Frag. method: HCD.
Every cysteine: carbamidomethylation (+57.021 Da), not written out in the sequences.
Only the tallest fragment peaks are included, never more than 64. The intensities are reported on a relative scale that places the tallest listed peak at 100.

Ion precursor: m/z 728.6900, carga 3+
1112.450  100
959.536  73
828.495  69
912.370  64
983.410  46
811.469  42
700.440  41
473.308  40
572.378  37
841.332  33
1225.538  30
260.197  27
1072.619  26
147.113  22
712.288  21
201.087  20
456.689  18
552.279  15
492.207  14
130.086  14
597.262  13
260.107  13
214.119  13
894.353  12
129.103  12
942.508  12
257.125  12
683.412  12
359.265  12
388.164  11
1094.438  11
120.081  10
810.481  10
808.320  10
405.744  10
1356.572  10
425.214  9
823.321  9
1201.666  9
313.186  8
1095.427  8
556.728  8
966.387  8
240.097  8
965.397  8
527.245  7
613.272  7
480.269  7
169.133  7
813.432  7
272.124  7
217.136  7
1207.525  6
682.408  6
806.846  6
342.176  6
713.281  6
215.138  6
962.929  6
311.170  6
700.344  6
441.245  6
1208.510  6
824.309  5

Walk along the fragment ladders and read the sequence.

Neutral precursor mass: 2183.048 Da, from m/z 728.6900 at charge 3+.

We read the y series from the C-terminus, starting from water plus a proton (19.018):
y1 147.113: +128.095 = K
y2 260.197: +113.084 = L/I
y3 359.265: +99.068 = V
y4 473.308: +114.043 = N
y5 572.378: +99.070 = V
y6 700.440: +128.062 = Q
y7 828.495: +128.055 = Q
y8 959.536: +131.041 = M
y9 1072.619: +113.083 = L/I
y10 1201.666: +129.047 = E
Delta (MH+ - last y): 982.39 = an unassigned stretch

Series: b; read from: N-terminus; start: a proton (1.007):
b? 311.170: +310.163 = an unassigned stretch
b? 425.214: +114.044 = N
b? 597.262: +172.048 = a gap consistent with D + G
b? 712.288: +115.026 = D
b? 841.332: +129.044 = E
b? 912.370: +71.038 = A
b? 983.410: +71.040 = A
b? 1112.450: +129.040 = E
b? 1225.538: +113.088 = L/I
b? 1356.572: +131.034 = M

These steps get as far as (310.163 Da)N(172.048 Da)DEAAELMQQVNVLK, leaving the gaps open. Read L as L or I.

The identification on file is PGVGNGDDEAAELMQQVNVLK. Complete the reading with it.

PGVG weighs 310.164, for the gap of 310.163.
GD weighs 172.048, for the gap of 172.048.
The peptide's calculated mass is 2183.053 Da.

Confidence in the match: 99%
Identified fragments: 1112.45 = b12; 959.54 = y8; 828.50 = y7; 912.37 = b10; 983.41 = b11; 811.47 = y7-NH3; 700.44 = y6; 473.31 = y4; 572.38 = y5; 841.33 = b9; 1225.54 = b13; 260.20 = y2; 1072.62 = y9; 147.11 = y1; 712.29 = b8; 201.09 = int(EA); 130.09 = y1-NH3; 597.26 = b7; 260.11 = int(MQ); 214.12 = int(VN); 894.35 = b10-H2O; 129.10 = y1-H2O; 942.51 = y8-NH3; 257.13 = int(QQ); 683.41 = y6-NH3; 359.27 = y3; 388.16 = int(MQQ); 1094.44 = b12-H2O; 1356.57 = b14; 425.21 = b5; 823.32 = b9-H2O; 1201.67 = y10; 313.19 = int(VNV); 1095.43 = b12-NH3; 966.39 = b11-NH3; 965.40 = b11-H2O; 480.27 = y8 2+; 272.12 = int(EAA); 1207.53 = b13-H2O; 342.18 = int(QVN); 311.17 = b4; 441.25 = int(QVNV); 1208.51 = b13-NH3; 824.31 = b9-NH3